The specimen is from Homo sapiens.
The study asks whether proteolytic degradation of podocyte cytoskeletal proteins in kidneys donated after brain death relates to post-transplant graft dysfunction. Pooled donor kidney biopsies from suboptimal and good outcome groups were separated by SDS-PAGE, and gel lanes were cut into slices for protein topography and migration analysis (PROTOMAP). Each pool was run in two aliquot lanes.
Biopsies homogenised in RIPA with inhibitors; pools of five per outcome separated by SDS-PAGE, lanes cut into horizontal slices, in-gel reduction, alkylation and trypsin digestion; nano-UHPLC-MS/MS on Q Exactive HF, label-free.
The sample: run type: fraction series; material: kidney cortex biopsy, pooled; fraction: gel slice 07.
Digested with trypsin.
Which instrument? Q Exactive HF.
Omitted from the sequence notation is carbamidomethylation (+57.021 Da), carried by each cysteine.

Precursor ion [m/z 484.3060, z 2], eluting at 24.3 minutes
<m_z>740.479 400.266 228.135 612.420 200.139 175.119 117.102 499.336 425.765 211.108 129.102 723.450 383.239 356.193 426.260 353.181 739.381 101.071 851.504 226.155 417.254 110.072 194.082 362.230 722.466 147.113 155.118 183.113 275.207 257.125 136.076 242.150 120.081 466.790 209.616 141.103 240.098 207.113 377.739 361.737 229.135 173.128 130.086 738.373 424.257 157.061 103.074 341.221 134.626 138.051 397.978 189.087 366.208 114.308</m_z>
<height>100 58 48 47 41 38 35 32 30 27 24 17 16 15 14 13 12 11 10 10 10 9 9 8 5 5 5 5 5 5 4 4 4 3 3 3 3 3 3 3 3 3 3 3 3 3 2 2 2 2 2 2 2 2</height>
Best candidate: VQQLVPKR (prob. 99%)
Formula: C43H78N14O11
Calculated monoisotopic mass: 966.5974 Da
Cleavages seen: 5 of 7
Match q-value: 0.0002
Species: Homo sapiens
Peaks accounted for: 740.479 = y6, 400.266 = y3, 228.135 = b2, 612.420 = y5, 200.139 = a2, 175.119 = y1, 499.336 = y4, 211.108 = b2-NH3, 723.450 = y6-NH3, 383.239 = y3-NH3, 356.193 = b3, 426.260 = y7-NH3^2, 101.071 = imm. Q, 851.504 = y7-NH3, 226.155 = int PK, 362.230 = y6-NH3^2, 257.125 = int QQ, 242.150 = int QL, 341.221 = int QLV